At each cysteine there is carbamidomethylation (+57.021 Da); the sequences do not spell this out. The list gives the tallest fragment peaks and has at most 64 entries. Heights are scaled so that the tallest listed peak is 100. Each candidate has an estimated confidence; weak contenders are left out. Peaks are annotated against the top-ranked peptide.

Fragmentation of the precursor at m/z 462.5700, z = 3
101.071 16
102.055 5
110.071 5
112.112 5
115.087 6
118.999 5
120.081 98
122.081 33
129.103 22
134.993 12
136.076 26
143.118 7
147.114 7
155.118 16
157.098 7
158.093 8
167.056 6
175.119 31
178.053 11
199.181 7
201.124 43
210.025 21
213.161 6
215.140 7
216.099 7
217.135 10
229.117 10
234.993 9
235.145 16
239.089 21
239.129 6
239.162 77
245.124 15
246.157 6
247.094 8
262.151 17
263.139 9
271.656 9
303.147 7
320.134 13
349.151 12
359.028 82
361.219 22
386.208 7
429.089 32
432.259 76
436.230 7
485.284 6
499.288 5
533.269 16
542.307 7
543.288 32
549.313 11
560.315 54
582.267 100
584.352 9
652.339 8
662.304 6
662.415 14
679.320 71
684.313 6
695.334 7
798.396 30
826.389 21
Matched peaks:
m/z 175.119: y1+ +R
m/z 262.151: y2+ +S
m/z 361.219: y3+ +V
m/z 432.259: y4+ +A
m/z 560.315: y5+ +Q
m/z 582.267: b4+
m/z 679.320: b5+ +P
m/z 826.389: b6+ +F
m/z 158.093: y1-NH3+
m/z 245.124: y2-NH3+
m/z 542.307: y5-H2O+
m/z 543.288: y5-NH3+
m/z 271.656: y5-H2O++
m/z 303.147: b2-NH3+
m/z 798.396: a6+
m/z 101.071: Imm-Q
m/z 120.081: Imm-F
m/z 136.076: Imm-Y
Sequence: YRFDPFQAVSR 99%
Theoretical neutral mass: 1384.6888 Da
Explained intensity: 50%
Protein match: Proteasome component ECM29 (ECM29, P38737)
Protein positions: 1149-1159
Protein's organism: Saccharomyces cerevisiae
Measured neutral mass: 1384.688 Da

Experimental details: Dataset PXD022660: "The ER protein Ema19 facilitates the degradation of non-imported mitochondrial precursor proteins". Species in the dataset: Chlamydomonas reinhardtii and Saccharomyces cerevisiae. Conditions of this sample: material: cell lysate; medium: full medium with 2% glucose; extract: GFP-Trap co-immunoprecipitation, on-bead tryptic digest. Protease used: trypsin. Spectra from Q Exactive HF. Multiply charged fragments may be listed at their singly charged m/z, since the data were charge-deconvoluted.